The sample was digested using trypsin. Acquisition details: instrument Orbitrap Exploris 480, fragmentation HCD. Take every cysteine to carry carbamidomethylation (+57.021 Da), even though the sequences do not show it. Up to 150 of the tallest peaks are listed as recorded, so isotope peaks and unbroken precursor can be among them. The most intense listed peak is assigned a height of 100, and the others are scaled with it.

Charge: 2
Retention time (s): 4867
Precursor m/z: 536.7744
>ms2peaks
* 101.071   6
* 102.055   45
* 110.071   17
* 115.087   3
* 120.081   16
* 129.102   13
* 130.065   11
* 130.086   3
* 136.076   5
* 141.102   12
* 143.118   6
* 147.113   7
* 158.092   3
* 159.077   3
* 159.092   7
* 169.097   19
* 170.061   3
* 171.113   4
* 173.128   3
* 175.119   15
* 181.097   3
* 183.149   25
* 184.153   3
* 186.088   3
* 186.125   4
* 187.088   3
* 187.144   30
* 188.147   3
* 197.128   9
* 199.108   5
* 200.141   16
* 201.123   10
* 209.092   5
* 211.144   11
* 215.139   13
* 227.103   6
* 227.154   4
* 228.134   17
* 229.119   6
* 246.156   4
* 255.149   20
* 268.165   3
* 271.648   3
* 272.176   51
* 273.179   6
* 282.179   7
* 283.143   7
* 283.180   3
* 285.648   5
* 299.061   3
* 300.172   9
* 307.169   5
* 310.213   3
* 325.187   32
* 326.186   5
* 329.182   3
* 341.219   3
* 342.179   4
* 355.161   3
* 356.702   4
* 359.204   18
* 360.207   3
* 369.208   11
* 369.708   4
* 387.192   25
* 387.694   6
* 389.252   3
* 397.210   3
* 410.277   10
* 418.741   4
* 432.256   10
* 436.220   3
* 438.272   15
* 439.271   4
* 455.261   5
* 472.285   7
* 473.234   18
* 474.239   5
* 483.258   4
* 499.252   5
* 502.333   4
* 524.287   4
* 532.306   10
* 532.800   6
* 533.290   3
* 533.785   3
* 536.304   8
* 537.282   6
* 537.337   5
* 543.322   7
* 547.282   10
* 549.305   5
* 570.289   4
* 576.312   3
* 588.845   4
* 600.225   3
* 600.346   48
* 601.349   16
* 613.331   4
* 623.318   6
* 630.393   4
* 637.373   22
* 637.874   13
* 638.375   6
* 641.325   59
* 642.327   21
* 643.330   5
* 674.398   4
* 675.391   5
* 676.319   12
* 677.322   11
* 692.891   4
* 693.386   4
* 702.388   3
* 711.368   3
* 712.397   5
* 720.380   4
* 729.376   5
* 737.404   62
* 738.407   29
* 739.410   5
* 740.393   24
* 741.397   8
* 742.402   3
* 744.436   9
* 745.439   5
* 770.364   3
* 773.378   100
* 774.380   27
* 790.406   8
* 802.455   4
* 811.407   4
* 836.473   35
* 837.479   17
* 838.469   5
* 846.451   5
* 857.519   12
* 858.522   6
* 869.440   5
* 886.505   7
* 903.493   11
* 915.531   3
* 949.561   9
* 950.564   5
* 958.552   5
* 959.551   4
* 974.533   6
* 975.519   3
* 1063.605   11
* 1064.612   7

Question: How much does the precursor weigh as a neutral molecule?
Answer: With 1.00728 as the proton mass, (m/z − 1.00728) × 2 = 1071.534 Da.

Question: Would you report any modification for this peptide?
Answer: Modifications to report: none.

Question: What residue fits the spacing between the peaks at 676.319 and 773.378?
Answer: The spacing comes out at 97.059. That corresponds to proline (P), residue mass 97.053.

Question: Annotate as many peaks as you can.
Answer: y7 = 773.378 | a2 = 272.176 | immonium E = 102.055 | y7 iso1 = 774.380 | y7^2 = 387.192 | y1 = 175.119 | y6 = 676.319 | y5 = 547.282 | y4 = 432.256 | b2 = 300.172 | immonium W = 159.092 | a2 iso1 = 273.179 | y7^2 iso1 = 387.694 | y8-17 = 869.440 | y1-17 = 158.092

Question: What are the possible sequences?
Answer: WLPEDLGSR
P(correct): 0.99
Looks chimeric with: TGKDAPAVEPLNIVHGALPSR (4+, m/z 536.30): b2 = 159.077 | y3 = 359.204 | y4 = 472.285 | b5 = 473.234 | y5 = 543.322 | b6 = 570.289 | y6 = 600.346 | b7 = 641.325 | y7 = 737.404 | b8 = 740.393 | y8 = 836.473 | y9 = 949.561 | y10 = 1063.605